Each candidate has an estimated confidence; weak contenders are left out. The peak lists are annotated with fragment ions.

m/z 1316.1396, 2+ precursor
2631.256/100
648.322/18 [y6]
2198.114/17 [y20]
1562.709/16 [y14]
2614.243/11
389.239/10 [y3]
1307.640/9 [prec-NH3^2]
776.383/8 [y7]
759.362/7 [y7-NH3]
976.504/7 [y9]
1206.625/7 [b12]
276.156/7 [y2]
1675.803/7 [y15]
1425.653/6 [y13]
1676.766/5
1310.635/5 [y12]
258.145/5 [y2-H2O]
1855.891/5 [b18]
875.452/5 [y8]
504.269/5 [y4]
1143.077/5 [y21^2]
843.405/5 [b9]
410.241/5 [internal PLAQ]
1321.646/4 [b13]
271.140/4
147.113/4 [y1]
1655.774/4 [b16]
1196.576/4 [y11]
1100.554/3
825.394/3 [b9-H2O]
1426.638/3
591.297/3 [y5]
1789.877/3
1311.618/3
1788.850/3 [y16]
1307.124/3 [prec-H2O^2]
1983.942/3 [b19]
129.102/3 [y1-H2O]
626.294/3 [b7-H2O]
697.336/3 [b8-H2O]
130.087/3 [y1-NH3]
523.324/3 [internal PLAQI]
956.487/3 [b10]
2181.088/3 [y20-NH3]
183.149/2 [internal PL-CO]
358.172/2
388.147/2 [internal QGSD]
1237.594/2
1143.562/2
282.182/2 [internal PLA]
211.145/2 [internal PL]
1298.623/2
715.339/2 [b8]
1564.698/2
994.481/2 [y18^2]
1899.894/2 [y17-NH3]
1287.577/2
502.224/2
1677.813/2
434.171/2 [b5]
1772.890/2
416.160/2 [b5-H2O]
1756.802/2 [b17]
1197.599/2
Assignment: GTGMSPLAQILHDNGYTVQGSDIEK (prob. 99%)
Mods: none | Chemical formula: C112H179N31O40S | Calculated monoisotopic mass: 2630.2646 Da | Precursor mass error: +0.0 ppm | Protein: UDP-N-acetylmuramate--L-alanine ligase (murC, P40778) | Location: 11-35 | Taxon: Bacillus subtilis | Precursor neutral mass: 2630.265 Da | Order not shown by the fragments: G1-M4, P6-L7, G15-Y16

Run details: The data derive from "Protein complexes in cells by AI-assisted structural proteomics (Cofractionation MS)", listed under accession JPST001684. Derived from Bacillus subtilis subsp. subtilis str. 168. Conditions of this sample: strain: 168. The proteins underwent trypsin digestion. Mass spectrometer used: Q Exactive.